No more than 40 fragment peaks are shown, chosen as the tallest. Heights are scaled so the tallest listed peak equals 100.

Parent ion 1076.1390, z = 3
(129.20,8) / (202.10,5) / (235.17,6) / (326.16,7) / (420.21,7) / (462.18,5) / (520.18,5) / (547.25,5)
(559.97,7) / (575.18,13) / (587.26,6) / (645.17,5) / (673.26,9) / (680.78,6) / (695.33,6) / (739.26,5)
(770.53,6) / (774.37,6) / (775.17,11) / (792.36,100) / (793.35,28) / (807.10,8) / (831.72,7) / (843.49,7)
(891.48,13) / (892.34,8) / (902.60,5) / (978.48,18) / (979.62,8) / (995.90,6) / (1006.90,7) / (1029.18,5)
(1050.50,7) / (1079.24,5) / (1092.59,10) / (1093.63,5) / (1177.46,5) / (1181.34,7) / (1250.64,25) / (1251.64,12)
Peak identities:
* 420.21 = y4
* 695.33 = y7 +TSS
* 792.36 = y8 +P
* 891.48 = y9 +V
* 978.48 = y10 +S
* 1092.59 = y11 +N
* 1250.64 = y13 +GT
* 326.16 = b3 +TGS[Phospho]
* 673.26 = b6 +PHL
* 774.37 = y8-H2O
* 462.18 = b5-H3PO4
* 575.18 = b6-H3PO4
* 793.35 = y8 isotope
* 892.34 = y9 isotope
* 979.62 = y10 isotope
* 1093.63 = y11 isotope
* 1251.64 = y13 isotope
Best match: TGS[Phospho]PHLPQGTMDAEQTNMGTNSVPTSSASSR (prob. 75%); T[Phospho]GSPHLPQGTMDAEQTNMGTNSVPTSSASSR (prob. 15%)
Too few site-determining ions to place the modification firmly.
Protein: Inositol hexakisphosphate and diphosphoinositol-pentakisphosphate kinase (VIP1, Q06685)
Location: 143-173
Observed mass: 3225.395 Da

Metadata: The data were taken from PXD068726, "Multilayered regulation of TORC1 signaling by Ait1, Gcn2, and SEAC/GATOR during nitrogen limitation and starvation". Species: Saccharomyces cerevisiae. Digestion: trypsin. Recorded on Orbitrap Fusion Lumos. Fragment m/z values are accurate only to about 0.5.